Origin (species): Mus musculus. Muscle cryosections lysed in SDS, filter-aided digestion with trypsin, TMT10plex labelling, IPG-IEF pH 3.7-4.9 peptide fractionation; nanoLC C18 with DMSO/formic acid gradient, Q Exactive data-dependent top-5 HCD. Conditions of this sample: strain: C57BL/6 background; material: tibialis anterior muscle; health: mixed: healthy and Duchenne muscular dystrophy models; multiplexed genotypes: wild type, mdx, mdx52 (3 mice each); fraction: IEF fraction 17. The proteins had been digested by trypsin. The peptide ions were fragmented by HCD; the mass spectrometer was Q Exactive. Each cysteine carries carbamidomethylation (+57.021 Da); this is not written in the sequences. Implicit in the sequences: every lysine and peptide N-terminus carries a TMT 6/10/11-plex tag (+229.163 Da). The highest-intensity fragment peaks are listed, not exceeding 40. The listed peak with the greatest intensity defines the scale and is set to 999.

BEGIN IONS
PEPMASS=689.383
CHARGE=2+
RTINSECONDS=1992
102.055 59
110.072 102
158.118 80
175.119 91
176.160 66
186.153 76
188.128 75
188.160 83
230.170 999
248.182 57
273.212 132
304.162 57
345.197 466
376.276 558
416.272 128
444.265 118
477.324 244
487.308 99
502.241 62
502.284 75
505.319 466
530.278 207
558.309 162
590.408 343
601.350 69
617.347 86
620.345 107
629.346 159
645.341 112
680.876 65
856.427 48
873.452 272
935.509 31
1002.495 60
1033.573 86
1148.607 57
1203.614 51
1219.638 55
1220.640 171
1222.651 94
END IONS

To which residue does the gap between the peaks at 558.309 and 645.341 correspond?
The peaks are 87.032 apart, matching serine (S) with residue mass 87.032.

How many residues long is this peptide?
Number of residues: 8.

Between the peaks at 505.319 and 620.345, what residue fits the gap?
Gap: 115.026 | Match: aspartate (D) | Residue mass: 115.027

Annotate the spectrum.
* 102.06 = imm(E)
* 230.17 = cleaved tag
* 345.20 = b1
* 376.28 = y1
* 416.27 = a2
* 444.27 = b2
* 487.31 = y2-H2O
* 505.32 = y2
* 558.31 = b3
* 617.35 = a4
* 620.35 = y3
* 645.34 = b4
* 680.88 = parent-NH3^2
* 856.43 = b6-NH3
* 873.45 = b6
* 1002.50 = b7
* 1033.57 = y7

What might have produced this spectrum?
DVNSLDEK
Probability: 99%

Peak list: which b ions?
b1, b2, b3, b4, b6 and b7.